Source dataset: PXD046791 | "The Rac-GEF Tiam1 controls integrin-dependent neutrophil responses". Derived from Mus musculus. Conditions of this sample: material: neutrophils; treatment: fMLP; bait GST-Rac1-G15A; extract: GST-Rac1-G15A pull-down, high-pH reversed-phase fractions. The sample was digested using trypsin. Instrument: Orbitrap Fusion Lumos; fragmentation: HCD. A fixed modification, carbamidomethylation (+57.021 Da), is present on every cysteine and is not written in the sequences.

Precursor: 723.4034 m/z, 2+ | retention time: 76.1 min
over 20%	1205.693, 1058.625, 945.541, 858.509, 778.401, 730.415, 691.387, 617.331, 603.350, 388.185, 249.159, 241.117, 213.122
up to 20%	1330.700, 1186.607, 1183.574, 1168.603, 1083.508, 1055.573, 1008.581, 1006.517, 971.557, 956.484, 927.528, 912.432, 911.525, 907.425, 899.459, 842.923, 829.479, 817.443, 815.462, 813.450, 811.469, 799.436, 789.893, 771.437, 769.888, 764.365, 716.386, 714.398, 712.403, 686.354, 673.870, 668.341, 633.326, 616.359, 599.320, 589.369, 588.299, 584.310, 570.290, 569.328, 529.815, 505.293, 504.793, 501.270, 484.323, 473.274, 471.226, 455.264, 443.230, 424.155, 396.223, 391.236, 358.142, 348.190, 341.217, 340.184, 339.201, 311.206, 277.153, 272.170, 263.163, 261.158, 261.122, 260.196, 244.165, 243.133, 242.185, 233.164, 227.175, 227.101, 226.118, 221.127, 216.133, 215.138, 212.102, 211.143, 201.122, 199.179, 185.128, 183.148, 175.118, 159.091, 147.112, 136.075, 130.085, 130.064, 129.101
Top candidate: [Delta:H(2)C(2)]-VDFLSKLPEMLK 85%
Mods: an acetaldehyde adduct on the N-terminus
Precursor error: -5.3 ppm
Bond coverage: 9 of 11
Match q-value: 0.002
Order not fixed by the main ion series: V1-D2, P8-E9
Interpreted peaks: y1 (147.112) | y2 (260.196) | y3 (391.236) | y5 (617.331) | y6 (730.415) | y7 (858.509) | y8 (945.541) | y8 2+ (473.274) | y9 (1058.625) | y9 2+ (529.815) | y10 (1205.693) | y10 2+ (603.350) | b2 (241.117) | b3 (388.185) | b4 (501.270) | b5 (588.299) | b7 (829.479) | b9 (1055.573) | b10 (1186.607) | y1-H2O (129.101) | y1-NH3 (130.085) | y2-H2O (242.185) | y5-H2O (599.320) | y6-H2O (712.403) | y8-H2O (927.528) | b5-H2O (570.290) | b7-H2O (811.469) | b10-H2O (1168.603) | a2 (213.122) | parent-H2O 2+ (714.398) | int(LP-CO) (183.148) | int(LS) (201.122) | int(LP) (211.143) | int(SK) (216.133) | int(PE) (227.101) | int(FL-CO) (233.164) | int(FL) (261.158) | int(LPE) (340.184) | int(FLS) (348.190) | int(PEM) (358.142) | int(LPEM) (471.226)